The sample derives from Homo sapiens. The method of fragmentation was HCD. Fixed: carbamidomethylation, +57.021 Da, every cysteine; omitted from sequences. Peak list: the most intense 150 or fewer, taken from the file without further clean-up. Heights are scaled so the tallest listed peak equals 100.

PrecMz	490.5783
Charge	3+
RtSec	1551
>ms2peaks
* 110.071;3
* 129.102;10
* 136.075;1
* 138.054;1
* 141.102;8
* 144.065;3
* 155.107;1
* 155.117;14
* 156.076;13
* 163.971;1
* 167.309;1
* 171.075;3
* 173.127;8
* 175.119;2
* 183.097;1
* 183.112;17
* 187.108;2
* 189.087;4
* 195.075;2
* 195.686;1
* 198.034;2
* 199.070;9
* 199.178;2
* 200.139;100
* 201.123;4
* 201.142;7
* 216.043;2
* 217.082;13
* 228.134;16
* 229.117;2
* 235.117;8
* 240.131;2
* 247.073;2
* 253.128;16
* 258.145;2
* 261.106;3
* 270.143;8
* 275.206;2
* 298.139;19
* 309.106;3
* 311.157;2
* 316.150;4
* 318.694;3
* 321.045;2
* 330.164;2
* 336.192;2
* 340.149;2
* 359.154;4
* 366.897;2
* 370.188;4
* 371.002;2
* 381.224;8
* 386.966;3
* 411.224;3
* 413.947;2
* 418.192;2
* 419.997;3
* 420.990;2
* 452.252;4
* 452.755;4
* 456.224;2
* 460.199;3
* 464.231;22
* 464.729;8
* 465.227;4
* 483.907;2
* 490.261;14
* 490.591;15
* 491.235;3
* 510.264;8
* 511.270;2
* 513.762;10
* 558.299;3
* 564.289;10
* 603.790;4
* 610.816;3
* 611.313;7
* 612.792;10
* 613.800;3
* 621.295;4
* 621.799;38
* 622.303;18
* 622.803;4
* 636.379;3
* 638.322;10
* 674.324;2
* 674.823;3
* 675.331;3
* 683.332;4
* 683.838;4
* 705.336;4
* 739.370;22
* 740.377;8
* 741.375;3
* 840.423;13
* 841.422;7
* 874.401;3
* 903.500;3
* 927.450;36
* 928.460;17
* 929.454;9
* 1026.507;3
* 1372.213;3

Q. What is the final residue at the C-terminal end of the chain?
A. That is histidine (H).

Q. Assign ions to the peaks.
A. [(156.076, "y1"), (253.128, "y2"), (381.224, "y3"), (510.264, "y4"), (638.322, "y5"), (739.370, "y6"), (370.188, "y6++"), (840.423, "y7"), (927.450, "y8"), (464.231, "y8++"), (1026.507, "y9"), (513.762, "y9++"), (564.289, "y10++"), (621.799, "y11++"), (228.134, "b2"), (235.117, "y2-H2O"), (621.295, "y5-NH3"), (612.792, "y11-H2O++"), (200.139, "a2"), (171.075, "internal ST-H2O"), (173.127, "internal TV-CO"), (183.112, "internal TV-H2O"), (187.108, "internal VS"), (189.087, "internal ST"), (199.070, "internal DT-H2O"), (201.123, "internal TV"), (217.082, "internal DT"), (229.117, "internal ID"), (240.131, "internal EK-H2O"), (258.145, "internal EK"), (298.139, "internal DTV-H2O"), (316.150, "internal DTV"), (330.164, "internal IDT"), (359.154, "internal TQE"), (418.192, "internal STTQ"), (460.199, "internal TTQE"), (110.071, "imm(H)"), (201.142, "a2 M+1"), (464.729, "y8++ M+1"), (465.227, "y8++ M+2"), (511.270, "y4 M+1"), (622.303, "y11++ M+1"), (622.803, "y11++ M+2"), (740.377, "y6 M+1"), (741.375, "y6 M+2"), (841.422, "y7 M+1"), (928.460, "y8 M+1")]

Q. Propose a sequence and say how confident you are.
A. NIDTVSTTQEKPH
Match confidence: very strong

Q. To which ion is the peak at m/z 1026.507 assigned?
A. m/z 1026.507: y9, the last 9 residues (VSTTQEKPH), charge 1+.

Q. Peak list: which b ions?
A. b2.

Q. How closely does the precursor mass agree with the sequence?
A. By calculation the m/z is 490.5792, which means an error of -1.8 ppm.